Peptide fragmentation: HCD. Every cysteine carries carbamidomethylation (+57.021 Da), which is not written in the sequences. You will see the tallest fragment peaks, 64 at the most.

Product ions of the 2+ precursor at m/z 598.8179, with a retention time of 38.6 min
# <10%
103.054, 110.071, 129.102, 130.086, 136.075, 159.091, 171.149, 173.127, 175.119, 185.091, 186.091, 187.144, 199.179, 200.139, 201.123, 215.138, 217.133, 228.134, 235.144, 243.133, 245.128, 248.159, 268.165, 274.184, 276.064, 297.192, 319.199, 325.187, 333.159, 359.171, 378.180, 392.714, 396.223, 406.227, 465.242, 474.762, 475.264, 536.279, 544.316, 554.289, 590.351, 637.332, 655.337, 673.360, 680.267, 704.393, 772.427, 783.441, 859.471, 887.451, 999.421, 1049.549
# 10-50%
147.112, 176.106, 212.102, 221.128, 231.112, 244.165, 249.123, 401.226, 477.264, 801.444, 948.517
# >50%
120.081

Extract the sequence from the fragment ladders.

The precursor's neutral mass is 1195.621 Da, given m/z 598.8179 and charge 2+.

The y ions, taken from the C-terminus, build up from water plus a proton (19.018):
y1 147.112: +128.094 = K
y2 248.159: +101.047 = T
y3 319.199: +71.040 = A
y4 406.227: +87.028 = S
y5 477.264: +71.037 = A
y6 590.351: +113.087 = L/I
y7 704.393: +114.042 = N
y8 801.444: +97.051 = P
y9 948.517: +147.073 = F
y10 1049.549: +101.032 = T
What is left from the last y ion to MH+: 147.08 = F

The matched sequence, FTFPNIASATK, has a theoretical mass of 1195.624 Da. The steps do not tell L from I, so the letters chosen there are not shown by the ladders.

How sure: 0.99
Annotation:
| m/z | ion |
|---|---|
| 147.112 | y1 |
| 248.159 | y2 |
| 319.199 | y3 |
| 406.227 | y4 |
| 477.264 | y5 |
| 590.351 | y6 |
| 704.393 | y7 |
| 801.444 | y8 |
| 401.226 | y8 2+ |
| 948.517 | y9 |
| 474.762 | y9 2+ |
| 1049.549 | y10 |
| 249.123 | b2 |
| 129.102 | y1-H2O |
| 130.086 | y1-NH3 |
| 783.441 | y8-H2O |
| 392.714 | y8-NH3 2+ |
| 231.112 | b2-H2O |
| 378.180 | b3-H2O |
| 221.128 | a2 |
| 200.139 | int(NI-CO) |
| 212.102 | int(PN) |
| 217.133 | int(FP-CO) |
| 228.134 | int(NI) |
| 245.128 | int(FP) |
| 325.187 | int(PNI) |
| 359.171 | int(FPN) |
| 396.223 | int(PNIA) |
| 554.289 | int(PNIASA) |
| 120.081 | immonium F |